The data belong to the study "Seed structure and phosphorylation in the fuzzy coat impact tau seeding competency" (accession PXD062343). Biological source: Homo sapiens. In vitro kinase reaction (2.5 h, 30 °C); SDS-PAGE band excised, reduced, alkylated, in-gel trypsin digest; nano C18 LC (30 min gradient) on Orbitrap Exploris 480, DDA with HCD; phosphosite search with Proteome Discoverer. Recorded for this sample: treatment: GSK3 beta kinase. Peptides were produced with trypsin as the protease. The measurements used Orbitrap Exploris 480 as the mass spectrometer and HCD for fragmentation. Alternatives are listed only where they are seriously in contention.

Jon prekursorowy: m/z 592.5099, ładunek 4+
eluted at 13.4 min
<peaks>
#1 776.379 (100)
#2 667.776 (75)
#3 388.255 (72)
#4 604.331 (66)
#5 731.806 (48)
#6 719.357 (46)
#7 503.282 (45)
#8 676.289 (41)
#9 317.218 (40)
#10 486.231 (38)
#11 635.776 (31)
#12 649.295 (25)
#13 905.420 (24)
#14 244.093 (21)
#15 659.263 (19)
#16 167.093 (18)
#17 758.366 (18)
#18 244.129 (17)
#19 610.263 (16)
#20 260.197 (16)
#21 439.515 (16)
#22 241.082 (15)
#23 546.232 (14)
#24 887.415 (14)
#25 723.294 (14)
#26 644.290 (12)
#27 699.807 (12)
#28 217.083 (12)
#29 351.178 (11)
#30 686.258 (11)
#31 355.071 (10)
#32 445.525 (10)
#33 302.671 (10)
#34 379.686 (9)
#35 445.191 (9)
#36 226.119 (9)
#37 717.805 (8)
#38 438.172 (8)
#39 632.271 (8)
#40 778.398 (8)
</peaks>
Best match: KDQGGYTM(ox)H(cam)QDQEGDTDAGLK [0.70]
Assigned peaks: 217.083 [int DT] | 226.119 [b(2)-H2O] | 244.093 [int DQ] | 244.129 [b(2)] | 260.197 [y(2)] | 302.671 [y(6)²⁺] | 317.218 [y(3)] | 351.178 [y(7)-H2O²⁺] | 379.686 [y(8)-H2O²⁺] | 388.255 [y(4)] | 438.172 [int H(cam)QD] | 486.231 [b(5)] | 503.282 [y(5)] | 546.232 [b(9)²⁺] | 604.331 [y(6)] | 610.263 [b(10)²⁺] | 632.271 [b(6)-NH3] | 649.295 [b(6)] | 659.263 [b(11)-NH3²⁺] | 667.776 [b(11)²⁺] | 719.357 [y(7)] | 723.294 [b(12)-NH3²⁺] | 731.806 [b(12)²⁺] | 758.366 [y(8)-H2O] | 776.379 [y(8)] | 887.415 [y(9)-H2O] | 905.420 [y(9)]